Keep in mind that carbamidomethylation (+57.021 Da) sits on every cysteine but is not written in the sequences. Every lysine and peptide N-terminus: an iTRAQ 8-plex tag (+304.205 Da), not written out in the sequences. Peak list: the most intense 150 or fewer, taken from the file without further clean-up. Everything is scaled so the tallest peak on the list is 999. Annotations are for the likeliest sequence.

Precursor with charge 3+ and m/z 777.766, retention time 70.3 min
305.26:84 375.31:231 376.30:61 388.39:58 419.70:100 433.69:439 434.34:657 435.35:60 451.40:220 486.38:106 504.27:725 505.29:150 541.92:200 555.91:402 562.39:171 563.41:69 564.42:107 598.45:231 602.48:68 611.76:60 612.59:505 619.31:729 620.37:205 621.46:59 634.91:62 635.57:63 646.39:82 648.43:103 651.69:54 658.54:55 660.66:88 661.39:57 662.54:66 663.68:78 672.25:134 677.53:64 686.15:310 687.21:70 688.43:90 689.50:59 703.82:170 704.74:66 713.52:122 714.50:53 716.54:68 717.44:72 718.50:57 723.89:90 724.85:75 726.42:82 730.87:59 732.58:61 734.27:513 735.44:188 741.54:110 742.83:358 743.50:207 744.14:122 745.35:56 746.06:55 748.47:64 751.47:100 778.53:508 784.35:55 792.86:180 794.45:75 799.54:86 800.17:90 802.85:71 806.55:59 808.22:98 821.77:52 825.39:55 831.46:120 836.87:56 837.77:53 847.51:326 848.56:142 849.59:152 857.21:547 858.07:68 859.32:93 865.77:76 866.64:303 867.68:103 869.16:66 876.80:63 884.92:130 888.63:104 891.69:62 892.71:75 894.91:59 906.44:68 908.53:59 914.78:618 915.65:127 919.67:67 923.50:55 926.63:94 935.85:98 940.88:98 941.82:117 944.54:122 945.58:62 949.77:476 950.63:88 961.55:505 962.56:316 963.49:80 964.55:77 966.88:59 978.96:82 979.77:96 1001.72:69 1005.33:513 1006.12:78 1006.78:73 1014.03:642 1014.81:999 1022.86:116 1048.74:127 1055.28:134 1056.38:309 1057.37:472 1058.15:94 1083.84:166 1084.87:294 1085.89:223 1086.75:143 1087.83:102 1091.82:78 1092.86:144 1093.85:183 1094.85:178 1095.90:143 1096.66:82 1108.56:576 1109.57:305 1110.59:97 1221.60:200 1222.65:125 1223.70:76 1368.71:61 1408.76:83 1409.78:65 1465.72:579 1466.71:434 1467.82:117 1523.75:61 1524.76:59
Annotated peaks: 375.31: y3, 376.30: y3 M+1, 434.34: b1, 435.35: b1 M+1, 504.27: y4, 505.29: y4 M+1, 555.91: b4²⁺, 612.59: b5²⁺, 619.31: y5, 620.37: y5 M+1, 686.15: b6²⁺, 734.27: y6, 735.44: y6 M+1, 742.83: b7²⁺, 799.54: b8²⁺, 847.51: y7, 849.59: b2-NH3, 857.21: b9²⁺, 866.64: b2, 867.68: b2 M+1, 914.78: b10²⁺, 949.77: y13²⁺, 961.55: y8, 962.56: y8 M+1, 978.96: b11²⁺, 1022.86: b12²⁺, 1108.56: y9, 1109.57: y9 M+1, 1221.60: y10, 1222.65: y10 M+1, 1368.71: y11, 1465.72: y12, 1466.71: y12 M+1
Best hit: EKPFLFNLDDESIR - secure, 99%
Mods: only the fixed ones; Chemical formula: C92[13C]14H167N25[15N]2O31; Monoisotopic mass: 2330.2732 Da; Matched intensity: 43%; Protein match: RCG43087, isoform CRA_a (Plekha2, A6IW22); Residues: 409-422; Observed mass: 2330.276 Da; Residues the ladder does not order: I13-R14

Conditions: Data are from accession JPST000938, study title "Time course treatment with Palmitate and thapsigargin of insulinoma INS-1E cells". The sample analysed here came from Rattus rattus. Conditions of this sample: material: INS-1E insulinoma cells; strain: INS-1E. The digest was prepared with trypsin. Mass spectrometer: LTQ Orbitrap Velos. Fragmentation method: CID. Fragment tolerance: 0.5 m/z.